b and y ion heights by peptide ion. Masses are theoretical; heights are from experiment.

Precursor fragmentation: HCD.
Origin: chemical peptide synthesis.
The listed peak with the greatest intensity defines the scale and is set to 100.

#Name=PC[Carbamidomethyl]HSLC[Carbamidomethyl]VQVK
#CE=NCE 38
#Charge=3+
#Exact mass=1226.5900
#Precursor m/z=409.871
# m/z,int %,Annotation
147.113,100,y1
198.078,42,b3 2+
241.594,30,b4 2+
246.181,77,y2
258.091,36,b2
298.136,11,b5 2+
374.240,36,y3
378.152,49,b6 2+
395.150,86,b3
473.308,45,y4
482.182,75,b4
485.761,7,y8 2+
595.266,31,b5
633.339,51,y5
746.423,10,y6
755.296,34,b6
833.455,10,y7

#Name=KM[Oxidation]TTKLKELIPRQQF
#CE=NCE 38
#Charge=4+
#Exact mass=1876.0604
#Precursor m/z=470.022
# m/z,int %,Annotation
166.086,60,y1
276.138,11,b2
338.182,5,y5 2+
360.210,2,b6 2+
363.883,2,b9 3+
377.185,3,b3
424.257,6,b7 2+
467.286,6,y11 3+
478.233,6,b4
485.962,5,b12 3+
488.778,14,b8 2+
528.648,5,b13 3+
545.320,23,b9 2+
578.305,7,y4
601.862,5,b10 2+
606.328,6,b5
675.357,100,y5
719.412,6,b6
788.441,3,y6
847.507,2,b7

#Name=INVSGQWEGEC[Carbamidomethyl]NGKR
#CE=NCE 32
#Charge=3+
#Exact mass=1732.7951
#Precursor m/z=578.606
# m/z,int %,Annotation
175.119,25,y1
228.134,100,b2
327.203,11,b3
360.235,7,y3
410.690,4,y7 2+
474.278,9,y4
568.251,34,y9 2+
632.280,4,y10 2+
634.309,27,y5
660.791,46,y11 2+
704.307,100,y12 2+
753.841,51,y13 2+
763.352,11,y6
810.863,42,y14 2+
820.373,95,y7
949.416,58,y8
1135.495,47,y9
1320.575,8,y11
1407.607,4,y12

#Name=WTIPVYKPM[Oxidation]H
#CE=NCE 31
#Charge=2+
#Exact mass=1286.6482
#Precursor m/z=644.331
# m/z,int %,Annotation
156.077,12,y1
288.134,43,b2
303.112,1,y2
395.699,1,y6 2+
400.165,46,y3
401.218,2,b3
444.226,57,y7 2+
498.271,1,b4
500.768,11,y8 2+
528.260,7,y4
691.323,15,y5
790.392,7,y6
887.444,100,y7
1000.528,7,y8
1101.576,3,y9

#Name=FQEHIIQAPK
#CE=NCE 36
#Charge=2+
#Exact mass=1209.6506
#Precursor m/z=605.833
# m/z,int %,Annotation
147.113,23,y1
244.166,100,y2
276.134,31,b2
315.203,28,y3
384.706,2,b6 2+
403.748,15,y7 2+
405.177,7,b3
443.261,14,y4
448.735,2,b7 2+
468.269,3,y8 2+
532.298,2,y9 2+
542.236,37,b4
556.345,30,y5
655.320,31,b5
669.429,23,y6
768.404,18,b6
806.488,18,y7
896.462,13,b7
935.531,20,y8
967.500,9,b8
1063.589,1,y9

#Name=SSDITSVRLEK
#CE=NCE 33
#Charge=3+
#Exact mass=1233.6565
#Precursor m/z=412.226
# m/z,int %,Annotation
147.113,13,y1
175.071,23,b2
276.155,3,y2
290.098,6,b3
366.224,7,y6 2+
389.239,2,y3
416.748,31,y7 2+
473.290,12,y8 2+
530.803,8,y9 2+
545.341,9,y4
574.320,4,y10 2+
644.409,15,y5
731.441,53,y6
832.489,100,y7
945.573,5,y8

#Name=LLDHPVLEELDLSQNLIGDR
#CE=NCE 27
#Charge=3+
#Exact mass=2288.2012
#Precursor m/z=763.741
# m/z,int %,Annotation
175.119,28,y1
227.175,35,b2
347.167,92,y3
460.251,71,y4
479.261,16,b4
508.280,13,y9 2+
523.779,21,b9 2+
573.336,24,y5
580.322,16,b10 2+
637.835,63,b11 2+
687.378,60,y6
694.377,16,b12 2+
737.893,21,b13 2+
815.437,46,y7
902.469,100,y8
915.486,23,b16 2+
917.509,36,b8
1015.553,28,y9
1032.024,18,y18 2+
1046.552,66,b9
1130.580,19,y10
1274.663,61,b11
1387.747,18,b12

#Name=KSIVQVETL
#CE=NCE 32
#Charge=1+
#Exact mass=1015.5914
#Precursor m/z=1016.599
# m/z,int %,Annotation
216.134,13,b2
233.150,14,y2
329.218,20,b3
428.287,41,b4
556.345,60,b5
655.414,100,b6
784.456,80,b7
885.504,39,b8

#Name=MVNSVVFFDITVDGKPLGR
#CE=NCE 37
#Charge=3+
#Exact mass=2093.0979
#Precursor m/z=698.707
# m/z,int %,Annotation
175.119,8,y1
221.642,1,y4 2+
231.116,50,b2
232.140,6,y2
314.200,1,y6 2+
345.159,17,b3
345.224,3,y3
371.714,3,y7 2+
421.248,3,y8 2+
432.191,11,b4
442.277,67,y4
471.772,11,y9 2+
528.314,8,y10 2+
531.260,3,b5
570.372,6,y5
585.828,6,y11 2+
627.394,100,y6
630.328,1,b6
659.362,12,y12 2+
732.896,12,y13 2+
742.421,48,y7
782.430,5,y14 2+
841.489,32,y8
875.480,1,y16 2+
942.537,65,y9
1055.621,27,y10
1170.648,30,y11
1317.716,25,y12
1464.785,20,y13
1563.853,7,y14

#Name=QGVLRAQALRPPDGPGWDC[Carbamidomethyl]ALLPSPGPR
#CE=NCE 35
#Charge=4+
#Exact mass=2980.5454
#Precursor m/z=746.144
# m/z,int %,Annotation
175.119,21,y1
272.172,5,y2
285.156,3,b3
305.669,4,y6 2+
426.246,17,y4
513.278,6,y5
547.333,4,b10 2+
610.331,100,y6
682.339,7,y19 3+
701.899,25,b13 2+
723.415,23,y7
807.447,10,b16 2+
836.499,11,y8
958.000,17,b18 2+
1038.016,4,b19 2+
1067.567,4,y10
1073.534,11,b20 2+
1130.076,5,b21 2+
1214.613,4,y23 2+